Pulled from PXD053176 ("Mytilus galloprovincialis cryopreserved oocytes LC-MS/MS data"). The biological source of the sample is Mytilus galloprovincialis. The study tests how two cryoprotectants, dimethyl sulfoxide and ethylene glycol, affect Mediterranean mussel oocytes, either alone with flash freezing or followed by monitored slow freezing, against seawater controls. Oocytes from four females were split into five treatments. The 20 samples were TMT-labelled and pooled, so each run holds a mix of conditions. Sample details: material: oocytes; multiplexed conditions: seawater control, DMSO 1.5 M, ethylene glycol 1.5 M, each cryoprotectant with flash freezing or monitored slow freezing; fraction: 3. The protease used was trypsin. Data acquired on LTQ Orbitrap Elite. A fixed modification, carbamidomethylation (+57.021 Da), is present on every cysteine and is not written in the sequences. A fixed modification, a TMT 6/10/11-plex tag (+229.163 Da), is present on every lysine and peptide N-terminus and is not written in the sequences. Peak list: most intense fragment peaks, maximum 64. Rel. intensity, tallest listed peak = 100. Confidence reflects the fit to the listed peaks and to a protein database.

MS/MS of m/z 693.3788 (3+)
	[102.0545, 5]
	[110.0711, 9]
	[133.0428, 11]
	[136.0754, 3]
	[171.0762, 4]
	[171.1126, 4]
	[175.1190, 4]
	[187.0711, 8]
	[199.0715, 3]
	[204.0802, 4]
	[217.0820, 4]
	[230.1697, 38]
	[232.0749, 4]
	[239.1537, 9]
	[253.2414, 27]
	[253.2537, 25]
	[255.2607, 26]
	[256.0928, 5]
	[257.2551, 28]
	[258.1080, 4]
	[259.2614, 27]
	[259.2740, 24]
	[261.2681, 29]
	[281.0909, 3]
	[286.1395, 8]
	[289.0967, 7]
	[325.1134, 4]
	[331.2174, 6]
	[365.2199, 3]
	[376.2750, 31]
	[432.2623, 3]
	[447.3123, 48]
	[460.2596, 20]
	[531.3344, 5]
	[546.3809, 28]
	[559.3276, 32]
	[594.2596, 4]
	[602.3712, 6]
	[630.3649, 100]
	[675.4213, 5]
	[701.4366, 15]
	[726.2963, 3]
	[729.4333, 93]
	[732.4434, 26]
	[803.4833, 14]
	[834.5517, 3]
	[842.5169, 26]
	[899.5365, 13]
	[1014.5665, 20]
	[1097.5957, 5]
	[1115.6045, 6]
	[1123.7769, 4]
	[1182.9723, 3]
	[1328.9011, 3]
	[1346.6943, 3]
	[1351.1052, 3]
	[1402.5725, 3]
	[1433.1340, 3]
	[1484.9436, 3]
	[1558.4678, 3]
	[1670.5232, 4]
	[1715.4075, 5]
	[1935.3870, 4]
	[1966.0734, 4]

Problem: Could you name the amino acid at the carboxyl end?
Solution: Lysine [K].

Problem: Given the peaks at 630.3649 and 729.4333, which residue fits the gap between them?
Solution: Subtraction gives 99.0684, which matches the residue mass of valine (V) (99.0684).

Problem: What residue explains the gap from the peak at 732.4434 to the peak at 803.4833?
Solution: Gap 71.0399: alanine (A), residue mass 71.0371.

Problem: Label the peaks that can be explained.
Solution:
  102.0545 imm(E)
  133.0428 imm(C(cam))
  171.1126 internal VA
  187.0711 internal GE
  199.0715 internal DT-H2O
  204.0802 internal CA-CO
  217.0820 internal DT
  230.1697 tag ion
  232.0749 internal CA
  258.1080 internal AGE
  286.1395 internal LGD
  289.0967 internal CAG
  331.2174 b1
  376.2750 y1
  432.2623 a2
  447.3123 y2
  460.2596 b2
  531.3344 a3
  546.3809 y3
  559.3276 b3
  602.3712 a4
  630.3649 b4
  675.4213 y4
  701.4366 a5
  729.4333 b5
  732.4434 y5
  803.4833 y6
  842.5169 b6
  899.5365 b7
  1014.5665 b8
  1097.5957 b9-H2O
  1115.6045 b9

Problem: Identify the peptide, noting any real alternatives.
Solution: TEVAVLGDTCAGEVAK
Certainty: 99%